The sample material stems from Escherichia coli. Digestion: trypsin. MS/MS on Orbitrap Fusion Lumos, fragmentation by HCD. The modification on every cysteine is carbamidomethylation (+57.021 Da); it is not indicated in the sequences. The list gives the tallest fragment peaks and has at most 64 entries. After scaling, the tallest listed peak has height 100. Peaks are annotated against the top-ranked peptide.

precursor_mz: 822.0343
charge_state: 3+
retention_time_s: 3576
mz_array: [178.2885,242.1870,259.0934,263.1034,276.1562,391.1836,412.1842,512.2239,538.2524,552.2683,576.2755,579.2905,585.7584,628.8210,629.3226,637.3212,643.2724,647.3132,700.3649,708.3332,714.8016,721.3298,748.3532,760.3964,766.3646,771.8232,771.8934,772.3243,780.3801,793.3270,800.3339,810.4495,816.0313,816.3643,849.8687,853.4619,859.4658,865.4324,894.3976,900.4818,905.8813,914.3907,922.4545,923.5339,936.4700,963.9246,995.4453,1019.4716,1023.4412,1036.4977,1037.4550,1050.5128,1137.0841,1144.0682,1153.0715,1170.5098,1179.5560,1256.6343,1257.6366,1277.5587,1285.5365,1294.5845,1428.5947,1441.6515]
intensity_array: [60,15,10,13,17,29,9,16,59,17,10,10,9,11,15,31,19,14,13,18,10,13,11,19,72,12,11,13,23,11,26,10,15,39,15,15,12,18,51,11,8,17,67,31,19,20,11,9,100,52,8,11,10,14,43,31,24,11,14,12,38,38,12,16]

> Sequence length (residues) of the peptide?
Residues: 21.

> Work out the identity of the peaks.
276.1562 y2
391.1836 y3
538.2524 y4
637.3212 y5
766.3646 y6
865.4324 y7
922.4545 y8
1036.4977 y9
1179.5560 y10
1294.5845 y11
1441.6515 y12
721.3298 y12++
579.2905 b5
708.3332 b6
412.1842 b7++
894.3976 b8
1023.4412 b9
512.2239 b9++
1170.5098 b10
585.7584 b10++
1285.5365 b11
643.2724 b11++
1428.5947 b12
714.8016 b12++
771.8232 b13++
800.3339 b14++
849.8687 b15++
914.3907 b16++
963.9246 b17++
1037.4550 b18++
748.3532 y6-H2O
1019.4716 y9-NH3
1277.5587 y11-NH3
905.8813 b16-NH3++
995.4453 a9
816.0313 prec-H2O+++
816.3643 prec-NH3+++
259.0934 int. DE(+14.02)
263.1034 int. FD
772.3243 b13++ iso1

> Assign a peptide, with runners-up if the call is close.
VHDLNEDAEFDE(+14.02)NGVEVFDEK
Confidence in the match: 0.90
Alternative assignments: none close

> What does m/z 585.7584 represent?
m/z 585.7584 is labelled b10++, which refers to the first 10 residues (VHDLNEDAEF), charge 2+.

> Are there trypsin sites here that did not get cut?
There are none.

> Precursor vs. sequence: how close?
The error is +3.9 ppm, given a calculated m/z of 822.0311.